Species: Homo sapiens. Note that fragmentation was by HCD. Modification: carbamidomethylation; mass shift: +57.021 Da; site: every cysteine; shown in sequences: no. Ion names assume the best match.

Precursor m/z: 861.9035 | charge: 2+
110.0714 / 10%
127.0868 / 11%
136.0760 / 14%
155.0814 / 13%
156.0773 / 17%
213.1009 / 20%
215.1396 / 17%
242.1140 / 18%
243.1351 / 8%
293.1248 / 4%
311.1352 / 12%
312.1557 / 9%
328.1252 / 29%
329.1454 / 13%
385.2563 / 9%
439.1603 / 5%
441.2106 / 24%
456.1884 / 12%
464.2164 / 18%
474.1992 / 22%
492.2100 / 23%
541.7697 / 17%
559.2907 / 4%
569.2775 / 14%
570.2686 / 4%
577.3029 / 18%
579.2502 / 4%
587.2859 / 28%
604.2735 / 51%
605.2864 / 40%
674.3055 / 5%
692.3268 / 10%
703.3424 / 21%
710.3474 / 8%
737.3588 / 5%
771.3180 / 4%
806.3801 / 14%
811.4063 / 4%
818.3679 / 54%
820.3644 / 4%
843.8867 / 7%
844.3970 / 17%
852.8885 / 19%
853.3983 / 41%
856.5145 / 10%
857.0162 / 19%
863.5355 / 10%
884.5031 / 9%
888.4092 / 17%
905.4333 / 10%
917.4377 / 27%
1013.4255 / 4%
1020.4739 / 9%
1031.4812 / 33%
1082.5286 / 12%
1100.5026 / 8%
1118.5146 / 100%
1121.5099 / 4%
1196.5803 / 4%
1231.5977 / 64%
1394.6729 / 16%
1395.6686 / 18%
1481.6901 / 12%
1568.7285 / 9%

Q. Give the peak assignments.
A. y(1) +H = 156.0773; y(2) +G = 213.1009; y(3) +D = 328.1252; y(4) +L = 441.2106; y(5) +Y = 604.2735; y(6) +V = 703.3424; y(7) +D = 818.3679; y(8) +V = 917.4377; y(9) +N = 1031.4812; y(10) +S = 1118.5146; y(11) +L = 1231.5977; y(12) +Y = 1394.6729; y(13) +S = 1481.6901; y(14) +S = 1568.7285; b(2) +GP = 155.0814; b(3) +S = 242.1140; b(4) +S = 329.1454; b(5) +Y = 492.2100; b(6) +L = 605.2864; b(7) +S = 692.3268; b(9) +NV = 905.4333; b(10) +D = 1020.4739; b(13) +VYL = 1395.6686; y(10)-H2O = 1100.5026; b(4)-H2O = 311.1352; b(5)-H2O = 474.1992; b(6)-H2O = 587.2859; b(9)-NH3 = 888.4092; a(2) = 127.0868; a(5) = 464.2164; a(6) = 577.3029; prec-H2O^2 = 852.8885; prec-NH3^2 = 853.3983; Imm-H = 110.0714; Imm-Y = 136.0760

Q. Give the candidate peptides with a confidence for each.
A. GPSSYLSNVDVYLDGH, probability 99%

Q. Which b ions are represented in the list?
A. b2, b3, b4, b5, b6, b7, b9, b10 and b13.

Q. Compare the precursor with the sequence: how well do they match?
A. By calculation the m/z is 861.9021, which means an error of +1.6 ppm.

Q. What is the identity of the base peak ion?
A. Ion y(10) is the peak at m/z 1118.5146: the last 10 residues (SNVDVYLDGH), charge 1+.

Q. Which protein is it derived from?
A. NAD kinase (NADK, O95544), residues 291 to 306.